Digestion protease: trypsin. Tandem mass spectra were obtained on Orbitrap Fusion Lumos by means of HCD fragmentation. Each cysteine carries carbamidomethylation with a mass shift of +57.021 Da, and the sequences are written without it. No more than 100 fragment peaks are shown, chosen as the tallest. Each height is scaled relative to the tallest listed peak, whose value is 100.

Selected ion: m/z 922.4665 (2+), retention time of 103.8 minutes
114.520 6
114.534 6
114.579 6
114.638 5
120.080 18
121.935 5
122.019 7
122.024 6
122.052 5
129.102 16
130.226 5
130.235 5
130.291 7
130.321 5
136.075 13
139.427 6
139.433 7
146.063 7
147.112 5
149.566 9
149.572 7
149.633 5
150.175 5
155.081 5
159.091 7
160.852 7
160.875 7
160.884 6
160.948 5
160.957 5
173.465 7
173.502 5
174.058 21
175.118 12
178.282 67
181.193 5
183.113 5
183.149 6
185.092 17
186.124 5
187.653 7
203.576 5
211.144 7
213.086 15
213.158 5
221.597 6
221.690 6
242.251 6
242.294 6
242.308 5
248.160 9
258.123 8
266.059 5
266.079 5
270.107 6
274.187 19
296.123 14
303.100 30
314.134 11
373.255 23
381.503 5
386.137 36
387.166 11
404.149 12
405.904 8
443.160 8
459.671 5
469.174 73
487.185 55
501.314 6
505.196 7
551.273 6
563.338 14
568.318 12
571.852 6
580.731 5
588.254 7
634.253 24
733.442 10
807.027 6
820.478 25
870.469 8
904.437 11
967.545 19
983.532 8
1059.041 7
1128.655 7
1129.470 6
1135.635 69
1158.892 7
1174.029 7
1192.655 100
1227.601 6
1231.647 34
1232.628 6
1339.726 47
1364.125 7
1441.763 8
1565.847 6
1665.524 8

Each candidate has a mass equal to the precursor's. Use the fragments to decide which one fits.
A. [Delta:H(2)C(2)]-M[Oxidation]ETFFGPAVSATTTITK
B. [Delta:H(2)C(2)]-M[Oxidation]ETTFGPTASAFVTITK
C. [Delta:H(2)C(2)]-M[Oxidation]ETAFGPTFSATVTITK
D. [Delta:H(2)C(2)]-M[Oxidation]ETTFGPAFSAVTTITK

Option D. A count of matched b and y ions gives 6 for A, 10 for B, 8 for C and 14 for D.

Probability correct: 90%
Peaks accounted for: y1 at 147.112; y2 at 248.160; y5 at 563.338; y7 at 733.442; y8 at 820.478; y9 at 967.545; y11 at 1135.635; y11^2+ at 568.318; y12 at 1192.655; y13 at 1339.726; b1 at 174.058; b2 at 303.100; b3 at 404.149; b4 at 505.196; y1-H2O at 129.102; b3-H2O at 386.137; b4-H2O at 487.185; b5-H2O at 634.253; a1 at 146.063; GP internal at 155.081; imm F at 120.080